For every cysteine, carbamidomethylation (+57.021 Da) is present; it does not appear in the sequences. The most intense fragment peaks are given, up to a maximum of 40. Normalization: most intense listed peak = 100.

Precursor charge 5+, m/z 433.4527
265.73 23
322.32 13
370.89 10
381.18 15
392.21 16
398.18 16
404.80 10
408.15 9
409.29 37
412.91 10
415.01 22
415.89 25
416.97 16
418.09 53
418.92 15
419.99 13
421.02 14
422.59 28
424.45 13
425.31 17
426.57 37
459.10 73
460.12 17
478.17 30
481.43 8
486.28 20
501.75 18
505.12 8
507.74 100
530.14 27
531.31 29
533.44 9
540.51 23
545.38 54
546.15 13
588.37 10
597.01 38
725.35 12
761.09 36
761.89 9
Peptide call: RDHRQVLSSLLSGALAGALAK
Match probability: 90%
PTMs: none
Calculated mass: 2162.2284 Da
Explained intensity: 46%
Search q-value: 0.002
Observed mass: 2162.227 Da
Labelled peaks:
y6++	265.73
b3	409.29
y5	459.10
y5 M+1	460.12
y11++	486.28
b14+++	507.74
y6	530.14
b15+++	545.38
b10++	597.01
b13++	725.35
b14++	761.09

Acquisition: Recorded for this sample: material: liver. Peptides were generated by digestion with trypsin. Method used for fragmentation: CID. Low-resolution MS/MS; allow 0.5 m/z on fragment masses.